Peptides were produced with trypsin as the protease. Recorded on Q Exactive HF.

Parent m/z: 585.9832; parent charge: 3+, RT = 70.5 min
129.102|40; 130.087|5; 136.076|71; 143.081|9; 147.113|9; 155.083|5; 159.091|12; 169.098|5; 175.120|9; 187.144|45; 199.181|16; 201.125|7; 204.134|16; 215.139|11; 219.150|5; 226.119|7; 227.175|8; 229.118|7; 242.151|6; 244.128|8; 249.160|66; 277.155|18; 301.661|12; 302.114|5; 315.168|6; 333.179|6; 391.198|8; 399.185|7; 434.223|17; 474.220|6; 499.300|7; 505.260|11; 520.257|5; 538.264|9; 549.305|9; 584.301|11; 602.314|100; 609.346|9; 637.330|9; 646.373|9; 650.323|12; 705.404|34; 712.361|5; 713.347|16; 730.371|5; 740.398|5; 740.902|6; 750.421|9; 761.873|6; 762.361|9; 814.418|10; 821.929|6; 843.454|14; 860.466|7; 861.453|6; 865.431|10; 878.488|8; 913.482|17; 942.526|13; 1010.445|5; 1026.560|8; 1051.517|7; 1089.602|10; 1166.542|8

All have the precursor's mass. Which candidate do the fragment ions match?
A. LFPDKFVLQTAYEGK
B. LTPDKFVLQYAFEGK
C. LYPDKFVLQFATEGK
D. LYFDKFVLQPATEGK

Option D, LYFDKFVLQPATEGK.

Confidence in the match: 0.99
Annotated peaks: 147.113: y1+ | 204.134: y2+ | 333.179: y3+ | 434.223: y4+ | 505.260: y5+ | 602.314: y6+ | 301.661: y6++ | 730.371: y7+ | 843.454: y8+ | 942.526: y9+ | 1089.602: y10+ | 609.346: y11++ | 740.398: y13++ | 821.929: y14++ | 277.155: b2+ | 814.418: b6+ | 913.482: b7+ | 1026.560: b8+ | 129.102: y1-H2O+ | 130.087: y1-NH3+ | 315.168: y3-H2O+ | 244.128: y5-H2O++ | 584.301: y6-H2O+ | 712.361: y7-H2O+ | 713.347: y7-NH3+ | 650.323: b5-NH3+ | 249.160: a2+ | 169.098: internal PA | 226.119: internal QP | 242.151: internal LQ | 391.198: internal FDK | 399.185: internal PATE | 538.264: internal FDKF | 136.076: imm. Y | 740.902: y13++ 13C
Probable second peptide in the scan: RTIQFVDWC(+57.02)PTGFK, charge 3, m/z 585.63; its peaks: 499.300: b4+ | 549.305: y5+ | 860.466: b7+ | 1010.445: y8+